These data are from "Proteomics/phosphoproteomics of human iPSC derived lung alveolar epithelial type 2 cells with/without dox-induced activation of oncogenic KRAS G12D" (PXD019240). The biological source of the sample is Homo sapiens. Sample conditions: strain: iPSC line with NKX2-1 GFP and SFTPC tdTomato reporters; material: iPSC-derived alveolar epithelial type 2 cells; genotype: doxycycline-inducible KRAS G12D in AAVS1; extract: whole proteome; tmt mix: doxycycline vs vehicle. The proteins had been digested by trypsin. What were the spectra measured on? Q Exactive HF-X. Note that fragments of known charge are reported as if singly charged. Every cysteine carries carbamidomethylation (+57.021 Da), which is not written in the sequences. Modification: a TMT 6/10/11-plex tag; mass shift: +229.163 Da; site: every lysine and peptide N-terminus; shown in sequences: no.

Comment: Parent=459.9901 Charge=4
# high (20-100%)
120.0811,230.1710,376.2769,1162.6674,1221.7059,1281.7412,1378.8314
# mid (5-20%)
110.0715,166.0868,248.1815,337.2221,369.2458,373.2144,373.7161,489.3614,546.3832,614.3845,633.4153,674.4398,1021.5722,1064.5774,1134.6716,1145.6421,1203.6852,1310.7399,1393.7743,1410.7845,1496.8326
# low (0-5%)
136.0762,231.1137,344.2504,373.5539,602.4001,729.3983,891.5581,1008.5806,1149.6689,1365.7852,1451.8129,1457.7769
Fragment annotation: 110.07 (Imm-H), 120.08 (Imm-F), 166.09 (y_1), 230.17 (tag ion), 614.38 (b_3), 1008.58 (b_7-NH3), 1134.67 (a_8), 1145.64 (b_8-NH3), 1162.67 (b_8)
Assignment: RLDSARPHFM[+15.9949]SQF
Estimated confidence: 90%
Theoretical neutral mass: 1835.9304 Da
Backbone bonds with an ion: 3 of 12
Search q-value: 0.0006
Source protein: Methionine aminopeptidase 1 (METAP1, P53582)
Order taken from the database: R1-D3, S4-H8, F9-Q12